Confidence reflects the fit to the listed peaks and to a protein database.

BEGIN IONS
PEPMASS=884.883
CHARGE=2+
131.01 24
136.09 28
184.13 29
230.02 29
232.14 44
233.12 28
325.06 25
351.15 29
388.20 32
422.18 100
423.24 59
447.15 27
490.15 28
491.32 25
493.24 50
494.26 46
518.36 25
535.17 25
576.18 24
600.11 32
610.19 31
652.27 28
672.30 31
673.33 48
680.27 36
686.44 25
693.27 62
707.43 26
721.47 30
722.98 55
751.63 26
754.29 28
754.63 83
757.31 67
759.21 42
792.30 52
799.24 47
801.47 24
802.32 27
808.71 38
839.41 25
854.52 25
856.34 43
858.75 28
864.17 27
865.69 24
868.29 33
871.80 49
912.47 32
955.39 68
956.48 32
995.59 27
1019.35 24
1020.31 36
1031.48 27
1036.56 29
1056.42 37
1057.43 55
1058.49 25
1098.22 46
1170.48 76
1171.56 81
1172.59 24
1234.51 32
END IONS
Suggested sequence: SADNFNTYVM[+15.9949]NTYGR
Match probability: 90%
Modified residues: oxidation on M10
Theoretical neutral mass: 1767.7522 Da
Explained intensity: 17%
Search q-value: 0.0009
Protein match: Acetylornithine aminotransferase (argD, Q111I1)
Protein positions: 21-35
Organism: Trichodesmium erythraeum
Observed mass: 1767.751 Da
Cleavage: one end was not made by the enzyme
Order taken from the database: S1-N4, N6-T7, N11-Y13, G14-R15
Fragment annotation: 757.31: y6 | 232.14: y2 | 856.34: y7 | 388.20: b4 | 1234.51: y10 | 610.19: y5 | 136.09: immonium Y | 839.41: y7-NH3 | 535.17: b5 | 518.36: b5-NH3 | 131.01: a2 | 1019.35: y8

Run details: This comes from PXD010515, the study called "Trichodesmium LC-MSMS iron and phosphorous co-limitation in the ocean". The sample was obtained from Trichodesmium erythraeum IMS101. Sample conditions: strain: IMS101. The enzyme used for digestion was trypsin. Spectra were acquired on Orbitrap Fusion. The fragment scans are low resolution (about ±0.5 m/z).